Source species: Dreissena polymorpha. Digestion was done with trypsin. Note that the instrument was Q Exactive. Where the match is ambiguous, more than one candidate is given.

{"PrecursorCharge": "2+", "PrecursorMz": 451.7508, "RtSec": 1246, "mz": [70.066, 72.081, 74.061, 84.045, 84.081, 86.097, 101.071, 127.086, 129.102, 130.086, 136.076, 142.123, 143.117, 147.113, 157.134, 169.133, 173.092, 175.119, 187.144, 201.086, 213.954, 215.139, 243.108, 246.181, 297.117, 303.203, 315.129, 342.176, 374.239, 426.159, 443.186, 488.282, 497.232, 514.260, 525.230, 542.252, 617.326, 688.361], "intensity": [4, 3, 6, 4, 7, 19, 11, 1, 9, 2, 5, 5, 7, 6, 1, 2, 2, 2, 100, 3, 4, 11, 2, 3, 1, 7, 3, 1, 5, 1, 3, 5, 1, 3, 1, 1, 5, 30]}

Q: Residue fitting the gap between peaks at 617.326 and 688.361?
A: The peaks are 71.035 apart, matching alanine (A) with residue mass 71.037.

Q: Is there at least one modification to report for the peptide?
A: The answer is no.

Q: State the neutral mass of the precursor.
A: A neutral mass of 901.487 Da follows from (m/z − 1.00728) × 2.

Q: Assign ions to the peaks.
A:
147.11,y1 +K
246.18,y2 +V
303.20,y3 +G
374.24,y4 +A
488.28,y5 +N
617.33,y6 +E
688.36,y7 +A
215.14,b2 +TI
129.10,y1-H2O
130.09,y1-NH3
74.06,a1
187.14,a2
173.09,internal-AE-CO
201.09,internal-AE
243.11,internal-NAG
297.12,internal-AEN-H2O
315.13,internal-AEN
342.18,internal-NAGV
72.08,immonium V
84.05,immonium E-H2O
84.08,immonium K-NH3
86.10,immonium L/I

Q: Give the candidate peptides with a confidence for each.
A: TIAENAGVK
Estimated probability: 99%

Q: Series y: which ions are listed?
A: y1, y2, y3, y4, y5, y6 and y7.

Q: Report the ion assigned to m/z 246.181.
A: The m/z 246.181 peak is y2, meaning the last 2 residues (VK), charge 1+.

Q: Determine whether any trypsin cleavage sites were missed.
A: Missed sites: 0.